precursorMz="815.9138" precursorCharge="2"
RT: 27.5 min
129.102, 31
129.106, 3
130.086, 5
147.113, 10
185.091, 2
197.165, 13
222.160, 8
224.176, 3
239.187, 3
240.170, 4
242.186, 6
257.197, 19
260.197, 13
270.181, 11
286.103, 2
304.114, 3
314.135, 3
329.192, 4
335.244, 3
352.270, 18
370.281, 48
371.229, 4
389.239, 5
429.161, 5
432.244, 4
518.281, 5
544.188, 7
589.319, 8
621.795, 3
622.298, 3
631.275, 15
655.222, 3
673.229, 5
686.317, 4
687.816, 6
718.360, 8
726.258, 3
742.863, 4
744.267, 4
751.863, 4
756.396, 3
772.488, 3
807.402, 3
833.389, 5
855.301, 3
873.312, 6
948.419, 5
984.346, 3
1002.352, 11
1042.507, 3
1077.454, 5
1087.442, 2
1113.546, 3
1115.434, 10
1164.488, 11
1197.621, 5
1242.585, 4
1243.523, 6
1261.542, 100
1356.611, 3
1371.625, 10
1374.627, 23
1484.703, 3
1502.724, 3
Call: KKLPSEDDEAEELK (99%)
Mods: none
Theoretical neutral mass: 1629.8097 Da
Precursor mass error: +2.0 ppm
Matched intensity: 80%
Cleavages seen: 13 of 13
Measured neutral mass: 1629.813 Da
Residues the ladder does not order: none
Matched peaks: 147.113 y1; 260.197 y2; 389.239 y3; 518.281 y4; 589.319 y5; 718.360 y6; 833.389 y7; 948.419 y8; 1077.454 y9; 1164.488 y10; 1261.542 y11; 631.275 y11²⁺; 1374.627 y12; 687.816 y12²⁺; 1502.724 y13; 751.863 y13²⁺; 257.197 b2; 370.281 b3; 1042.507 b9; 1113.546 b10; 1242.585 b11; 621.795 b11²⁺; 1371.625 b12; 686.317 b12²⁺; 1484.703 b13; 742.863 b13²⁺; 129.102 y1-H2O; 130.086 y1-NH3; 242.186 y2-H2O; 371.229 y3-H2O; 1243.523 y11-H2O; 1356.611 y12-H2O; 239.187 b2-H2O; 240.170 b2-NH3; 352.270 b3-H2O; 807.402 parent-NH3²⁺; 185.091 int. PS; 314.135 int. PSE; 429.161 int. PSED; 544.188 int. PSEDD; 673.229 int. PSEDDE; 622.298 b11²⁺+i

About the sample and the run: In terms of species, the sample is from Homo sapiens. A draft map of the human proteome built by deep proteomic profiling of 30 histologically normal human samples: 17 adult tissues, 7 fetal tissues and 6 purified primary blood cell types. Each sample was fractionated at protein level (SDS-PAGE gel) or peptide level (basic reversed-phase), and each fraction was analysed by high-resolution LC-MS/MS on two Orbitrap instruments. The sample: clinical group: histologically normal; time: adult; material: retina; extract: basic reversed-phase peptide fractionation; method: basic reversed-phase fractionation, LTQ Orbitrap Elite; fraction: 10. Peptides were produced with trypsin as the protease. Ions fragmented via HCD.